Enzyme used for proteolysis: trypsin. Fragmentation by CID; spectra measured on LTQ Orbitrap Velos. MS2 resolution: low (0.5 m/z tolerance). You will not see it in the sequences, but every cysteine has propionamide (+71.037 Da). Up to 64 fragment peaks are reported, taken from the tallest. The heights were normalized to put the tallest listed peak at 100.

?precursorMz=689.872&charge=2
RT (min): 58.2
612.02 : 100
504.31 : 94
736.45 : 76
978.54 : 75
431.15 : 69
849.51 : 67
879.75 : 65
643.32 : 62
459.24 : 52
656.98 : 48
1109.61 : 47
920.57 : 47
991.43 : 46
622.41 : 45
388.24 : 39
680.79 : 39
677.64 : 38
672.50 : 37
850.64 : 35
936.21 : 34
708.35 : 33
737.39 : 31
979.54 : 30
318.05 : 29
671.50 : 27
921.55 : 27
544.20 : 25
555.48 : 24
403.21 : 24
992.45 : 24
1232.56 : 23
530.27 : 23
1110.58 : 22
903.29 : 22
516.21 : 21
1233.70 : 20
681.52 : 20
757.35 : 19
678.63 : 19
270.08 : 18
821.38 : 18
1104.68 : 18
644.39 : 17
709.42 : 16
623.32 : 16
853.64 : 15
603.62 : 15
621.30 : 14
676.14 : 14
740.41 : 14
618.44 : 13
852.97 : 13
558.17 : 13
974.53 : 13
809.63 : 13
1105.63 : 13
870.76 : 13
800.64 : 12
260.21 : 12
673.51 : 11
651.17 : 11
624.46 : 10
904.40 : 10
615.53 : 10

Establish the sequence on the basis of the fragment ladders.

The precursor has m/z 689.872 and charge 2+, which gives a neutral mass of 1377.729 Da.

Here is the y series, read from the C-terminus and starting from water plus a proton (19.018):
y 388.24: +369.22 = a gap, not read here
y 459.24: +71.00 = A
y 622.41: +163.17 = Y
y 736.45: +114.04 = N
y 849.51: +113.06 = L/I
y 978.54: +129.03 = E
y 1109.61: +131.07 = M
MH+ minus the last y ion: 269.13 = a gap, perhaps L/I + R

The b series goes from the N-terminus, and its starting value is a proton (1.007):
b 270.08: +269.07 = a gap, perhaps L/I + R
b 530.27: +260.19 = a gap, perhaps E + M, or F + L/I, or L/I + M(+15.99), or P + Y
b 643.32: +113.05 = L/I
b 757.35: +114.03 = N
b 920.57: +163.22 = Y
b 991.43: +70.86 = A
b 1104.68: +113.25 = L/I
b 1232.56: +127.88 = K/Q
Last b ion to whole peptide (MH+, less water): 128.17 = K/Q

Partial sequence: [269.07 Da]MELNYAL(K/Q)(K/Q). I and L are not distinguished.

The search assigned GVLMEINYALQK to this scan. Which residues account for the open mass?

269.07 = GVL (calculated 269.174)
The whole peptide comes to 1377.733 Da, against 1377.729 measured.

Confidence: near certain, 99%
Ions assigned: 270.08 (b(3)), 388.24 (y(3)), 459.24 (y(4)), 530.27 (b(5)), 555.48 (y(9) 2+), 612.02 (y(10) 2+), 622.41 (y(5)), 623.32 (y(5) isotope), 643.32 (b(6)), 644.39 (b(6) isotope), 680.79 (parent-H2O 2+), 736.45 (y(6)), 737.39 (y(6) isotope), 740.41 (b(7)-NH3), 757.35 (b(7)), 849.51 (y(7)), 850.64 (y(7) isotope), 920.57 (b(8)), 921.55 (b(8) isotope), 974.53 (b(9)-NH3), 978.54 (y(8)), 979.54 (y(8) isotope), 991.43 (b(9)), 992.45 (b(9) isotope), 1104.68 (b(10)), 1105.63 (b(10) isotope), 1109.61 (y(9)), 1110.58 (y(9) isotope), 1232.56 (b(11)), 1233.70 (b(11) isotope)